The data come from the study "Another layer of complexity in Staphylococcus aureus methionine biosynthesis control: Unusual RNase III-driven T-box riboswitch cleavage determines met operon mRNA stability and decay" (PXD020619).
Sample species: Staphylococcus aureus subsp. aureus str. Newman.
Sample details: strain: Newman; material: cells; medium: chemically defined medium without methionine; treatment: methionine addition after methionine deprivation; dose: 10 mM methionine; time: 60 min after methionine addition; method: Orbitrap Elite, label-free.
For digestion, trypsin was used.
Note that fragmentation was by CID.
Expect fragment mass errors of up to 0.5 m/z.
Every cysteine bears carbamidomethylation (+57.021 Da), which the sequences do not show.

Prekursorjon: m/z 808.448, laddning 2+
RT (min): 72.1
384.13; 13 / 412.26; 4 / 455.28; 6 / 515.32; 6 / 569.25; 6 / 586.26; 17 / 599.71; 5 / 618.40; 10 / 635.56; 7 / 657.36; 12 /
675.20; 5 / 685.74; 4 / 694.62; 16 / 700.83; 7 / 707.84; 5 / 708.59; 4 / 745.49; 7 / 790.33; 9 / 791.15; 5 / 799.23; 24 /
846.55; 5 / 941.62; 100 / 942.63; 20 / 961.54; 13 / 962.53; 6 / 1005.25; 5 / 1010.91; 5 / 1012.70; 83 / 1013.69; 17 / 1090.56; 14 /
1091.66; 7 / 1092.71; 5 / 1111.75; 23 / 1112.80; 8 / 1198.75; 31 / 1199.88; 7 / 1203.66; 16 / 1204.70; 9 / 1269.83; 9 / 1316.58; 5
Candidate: SGAMASVAPIISEVKR
Estimated confidence: very likely
PTMs: none
From protein: Phosphoribosylformylglycinamidine synthase subunit PurQ (purQ, P65904)
Taxon: Staphylococcus aureus
Observed mass: 1614.881 Da
Residues the ladder does not order: S1-M4, P9-I11, S12-R16
Peak assignments:
941.62: y8
1012.70: y9
1198.75: y11
1111.75: y10
942.63: y8 isotope
1013.69: y9 isotope
586.26: b7-18
657.36: b8-18
618.40: y5
1269.83: y12
1112.80: y10 isotope
1199.88: y11 isotope
635.56: y12^2+